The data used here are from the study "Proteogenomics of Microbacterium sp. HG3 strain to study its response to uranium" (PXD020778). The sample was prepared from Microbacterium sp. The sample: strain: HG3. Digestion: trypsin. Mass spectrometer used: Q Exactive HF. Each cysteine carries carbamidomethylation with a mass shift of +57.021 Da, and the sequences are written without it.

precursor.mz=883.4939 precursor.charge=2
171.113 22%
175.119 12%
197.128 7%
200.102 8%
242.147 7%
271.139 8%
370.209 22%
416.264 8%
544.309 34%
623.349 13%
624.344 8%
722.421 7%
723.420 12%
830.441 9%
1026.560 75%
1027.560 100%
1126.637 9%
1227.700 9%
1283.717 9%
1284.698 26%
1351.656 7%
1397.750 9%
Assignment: VAAQLGTVPVGGATPSAAAK
Reliability: 0.90
Modifications: none | Chemical formula: C77H132N22O25 | Calculated monoisotopic mass: 1764.9734 Da | Share of listed intensity explained: 52% | Backbone bonds with an ion: 6 of 19 | Order not shown by the fragments: V1-A2, L5-V8, P9-V10, G11-T14, P15-K20
Fragment ions: b2 171.113; int(VP) 197.128; int(AQ) 200.102; b3 242.147; int(AAQ) 271.139; b4 370.209; y6 544.309; b7-H2O 623.349; b7-NH3 624.344; b8-H2O 722.421; y10 830.441; y12 1026.560